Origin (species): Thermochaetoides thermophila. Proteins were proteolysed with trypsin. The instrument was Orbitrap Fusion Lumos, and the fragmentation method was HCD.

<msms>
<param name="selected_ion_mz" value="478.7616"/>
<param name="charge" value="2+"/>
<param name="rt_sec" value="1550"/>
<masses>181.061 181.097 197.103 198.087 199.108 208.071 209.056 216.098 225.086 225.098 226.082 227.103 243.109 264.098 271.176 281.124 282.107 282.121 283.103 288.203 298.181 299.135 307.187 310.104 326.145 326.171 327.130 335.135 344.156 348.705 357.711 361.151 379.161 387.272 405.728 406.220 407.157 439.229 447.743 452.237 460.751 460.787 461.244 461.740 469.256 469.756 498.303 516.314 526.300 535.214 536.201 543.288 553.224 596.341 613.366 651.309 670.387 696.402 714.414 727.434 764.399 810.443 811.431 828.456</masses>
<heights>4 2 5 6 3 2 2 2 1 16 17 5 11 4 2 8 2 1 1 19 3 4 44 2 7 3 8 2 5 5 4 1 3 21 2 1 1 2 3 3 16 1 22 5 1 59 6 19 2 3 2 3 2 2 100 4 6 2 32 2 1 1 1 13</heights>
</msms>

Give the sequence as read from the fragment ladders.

The precursor ion at m/z 478.7616 carries charge 2+, so its neutral mass is 955.509 Da.

The y ladder begins at 19.018 (water plus a proton) and is read from the C-terminus:
y2 288.203: +269.185 = tentatively L/I + R, order unknown
y3 387.272: +99.069 = V
y4 516.314: +129.042 = E
y5 613.366: +97.052 = P
y6 714.414: +101.048 = T
y7 828.456: +114.042 = N
What is left from the last y ion to MH+: 128.06 = Q

In the b series, reading runs from the N-terminus and begins at a proton (1.007):
b2 243.109: +242.102 = tentatively N + Q, order unknown
b3 344.156: +101.047 = T

These steps get as far as QNTPEV[269.185], leaving the gaps open.

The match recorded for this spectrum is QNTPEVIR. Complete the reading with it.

Gap 269.185 -> IR (269.185)
The whole peptide comes to 955.509 Da, against 955.509 measured.

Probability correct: 0.99
Assignments:
- internal-TP-H2O, 181.10
- internal-NT-H2O, 198.09
- internal-TP, 199.11
- internal-NT, 216.10
- b_2-H2O, 225.10
- b_2-NH3, 226.08
- internal-PE, 227.10
- b_2, 243.11
- y_2-NH3, 271.18
- y_2, 288.20
- y_5-H2O^2, 298.18
- y_5^2, 307.19
- b_3-H2O, 326.15
- internal-PEV, 326.17
- b_3-NH3, 327.13
- b_3, 344.16
- y_6-H2O^2, 348.71
- y_6^2, 357.71
- y_3, 387.27
- y_7-H2O^2, 405.73
- y_7-NH3^2, 406.22
- prec-H2O^2, 469.76
- y_4-H2O, 498.30
- y_4, 516.31
- b_5-NH3, 553.22
- y_5-NH3, 596.34
- y_5, 613.37
- b_6-H2O, 651.31
- y_6-H2O, 696.40
- y_6, 714.41
- b_7-H2O, 764.40
- y_7-H2O, 810.44
- y_7-NH3, 811.43
- y_7, 828.46